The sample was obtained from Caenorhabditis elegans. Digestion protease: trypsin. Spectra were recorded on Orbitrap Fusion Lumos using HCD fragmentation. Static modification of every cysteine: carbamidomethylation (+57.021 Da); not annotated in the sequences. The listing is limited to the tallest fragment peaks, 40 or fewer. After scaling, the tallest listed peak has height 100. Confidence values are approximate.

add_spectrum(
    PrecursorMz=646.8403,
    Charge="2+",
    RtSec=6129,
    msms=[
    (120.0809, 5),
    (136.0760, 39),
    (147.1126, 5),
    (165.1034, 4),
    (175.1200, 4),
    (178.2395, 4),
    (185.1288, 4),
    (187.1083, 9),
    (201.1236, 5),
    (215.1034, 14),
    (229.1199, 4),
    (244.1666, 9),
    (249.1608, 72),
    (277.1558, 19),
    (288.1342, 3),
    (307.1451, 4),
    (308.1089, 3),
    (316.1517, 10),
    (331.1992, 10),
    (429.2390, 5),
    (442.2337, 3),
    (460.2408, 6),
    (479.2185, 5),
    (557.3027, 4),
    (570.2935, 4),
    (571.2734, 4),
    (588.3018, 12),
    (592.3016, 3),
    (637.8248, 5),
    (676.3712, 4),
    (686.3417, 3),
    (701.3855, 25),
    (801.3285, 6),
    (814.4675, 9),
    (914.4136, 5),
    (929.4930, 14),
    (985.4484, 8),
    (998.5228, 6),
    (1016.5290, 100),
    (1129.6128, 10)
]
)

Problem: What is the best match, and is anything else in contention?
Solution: {"YLSDIIQESPK": "99%"}

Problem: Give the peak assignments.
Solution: 136.08 (imm Y), 147.11 (y1), 201.12 (LS internal), 229.12 (DI internal), 244.17 (y2), 249.16 (a2), 277.16 (b2), 316.15 (LSD internal), 331.20 (y3), 429.24 (LSDI internal), 442.23 (y4-H2O), 460.24 (y4), 479.22 (b4), 570.29 (y5-H2O), 571.27 (y5-NH3), 588.30 (y5), 592.30 (b5), 701.39 (y6), 814.47 (y7), 929.49 (y8), 998.52 (y9-H2O), 1016.53 (y9), 1129.61 (y10)